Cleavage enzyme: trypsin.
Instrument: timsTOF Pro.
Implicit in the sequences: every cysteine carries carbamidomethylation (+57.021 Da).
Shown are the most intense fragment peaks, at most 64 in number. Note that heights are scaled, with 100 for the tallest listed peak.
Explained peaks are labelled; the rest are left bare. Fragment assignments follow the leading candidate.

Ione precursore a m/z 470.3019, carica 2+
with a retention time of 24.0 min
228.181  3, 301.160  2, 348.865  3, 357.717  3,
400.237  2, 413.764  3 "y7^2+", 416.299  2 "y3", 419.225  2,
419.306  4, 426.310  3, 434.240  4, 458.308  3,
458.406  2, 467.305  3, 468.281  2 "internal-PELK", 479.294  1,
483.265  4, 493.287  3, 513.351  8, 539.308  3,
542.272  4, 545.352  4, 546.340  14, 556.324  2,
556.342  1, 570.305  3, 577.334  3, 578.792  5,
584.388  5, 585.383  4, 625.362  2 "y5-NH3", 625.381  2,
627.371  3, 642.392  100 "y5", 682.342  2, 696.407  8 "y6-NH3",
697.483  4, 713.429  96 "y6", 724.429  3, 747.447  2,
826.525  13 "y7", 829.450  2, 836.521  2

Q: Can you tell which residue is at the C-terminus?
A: That is arginine (R).

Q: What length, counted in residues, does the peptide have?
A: It contains 8 residues.

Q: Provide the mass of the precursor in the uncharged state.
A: 938.589 Da [(m/z − 1.00728) × 2].

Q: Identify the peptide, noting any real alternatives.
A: IIAPELKR
Estimated probability: 0.98

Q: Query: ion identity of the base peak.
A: The peak at m/z 642.392 is assigned to y5, which represents the last 5 residues (PELKR), charge 1+.

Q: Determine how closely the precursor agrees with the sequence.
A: Taking 470.3029 as the calculated m/z, the error equals -2.2 ppm.

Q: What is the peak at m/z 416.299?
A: mz=416.299; ion=y3; description=the last 3 residues (LKR), charge 1+

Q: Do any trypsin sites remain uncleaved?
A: 1 found, after K7.